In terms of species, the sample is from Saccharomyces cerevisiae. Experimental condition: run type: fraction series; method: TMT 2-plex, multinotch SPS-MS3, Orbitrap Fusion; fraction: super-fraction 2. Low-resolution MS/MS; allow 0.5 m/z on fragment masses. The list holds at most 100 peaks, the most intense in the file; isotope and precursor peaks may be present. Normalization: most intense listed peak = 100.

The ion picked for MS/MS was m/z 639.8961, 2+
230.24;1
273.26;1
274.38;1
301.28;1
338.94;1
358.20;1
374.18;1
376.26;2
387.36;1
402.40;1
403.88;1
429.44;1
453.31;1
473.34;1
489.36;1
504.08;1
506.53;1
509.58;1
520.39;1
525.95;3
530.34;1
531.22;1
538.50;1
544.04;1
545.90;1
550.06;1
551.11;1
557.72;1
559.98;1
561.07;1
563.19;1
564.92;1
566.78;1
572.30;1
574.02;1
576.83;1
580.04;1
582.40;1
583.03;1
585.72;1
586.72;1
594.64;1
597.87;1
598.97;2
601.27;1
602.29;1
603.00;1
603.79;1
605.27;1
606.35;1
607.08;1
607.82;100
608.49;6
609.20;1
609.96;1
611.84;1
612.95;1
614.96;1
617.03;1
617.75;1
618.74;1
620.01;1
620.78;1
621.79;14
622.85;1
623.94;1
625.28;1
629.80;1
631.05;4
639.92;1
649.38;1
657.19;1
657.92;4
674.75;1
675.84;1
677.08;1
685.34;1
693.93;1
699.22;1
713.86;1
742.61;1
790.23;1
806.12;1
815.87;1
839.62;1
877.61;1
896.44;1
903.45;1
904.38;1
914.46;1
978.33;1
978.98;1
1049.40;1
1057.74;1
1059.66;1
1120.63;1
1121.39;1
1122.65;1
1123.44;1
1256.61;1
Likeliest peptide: unassigned